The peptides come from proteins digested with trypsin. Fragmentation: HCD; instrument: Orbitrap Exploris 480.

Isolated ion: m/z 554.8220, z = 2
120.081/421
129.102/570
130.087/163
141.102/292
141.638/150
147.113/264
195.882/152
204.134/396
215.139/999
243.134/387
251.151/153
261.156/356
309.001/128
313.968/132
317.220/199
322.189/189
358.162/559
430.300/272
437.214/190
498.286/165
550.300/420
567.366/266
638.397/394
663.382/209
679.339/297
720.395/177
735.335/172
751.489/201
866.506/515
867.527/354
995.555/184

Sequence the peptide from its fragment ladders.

The precursor appears at m/z 554.8220 with charge 2+; its neutral mass is 1107.629 Da.

Reading from the C-terminal end, the y series starts at water plus a proton (19.018):
y1 147.113: +128.095 = K
y2 204.134: +57.021 = G
y3 317.220: +113.086 = L/I
y4 430.300: +113.080 = L/I
y5 567.366: +137.066 = H
y6 638.397: +71.031 = A
y7 751.489: +113.092 = L/I
y8 866.506: +115.017 = D
y9 995.555: +129.049 = E
Gap between the last y ion and the whole peptide (MH+): 113.08 = L/I

b series, read from the N-terminus, starting from a proton (1.007):
b2 243.134: +242.127 = a gap, perhaps E + L/I, or K + N
b3 358.162: +115.028 = D
b 679.339: +321.177 = unidentified residues

The matched sequence, LEDIAHLLGK, has a theoretical mass of 1107.629 Da. Telling L from I takes more than these masses.

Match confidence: 99%
Identified fragments:
- 129.102: y1-H2O
- 130.087: y1-NH3
- 147.113: y1
- 204.134: y2
- 215.139: a2
- 243.134: b2
- 251.151: internal HL
- 317.220: y3
- 322.189: internal IAH
- 358.162: b3
- 430.300: y4
- 437.214: internal DIAH
- 498.286: y9²⁺
- 567.366: y5
- 638.397: y6
- 679.339: b6
- 751.489: y7
- 866.506: y8
- 995.555: y9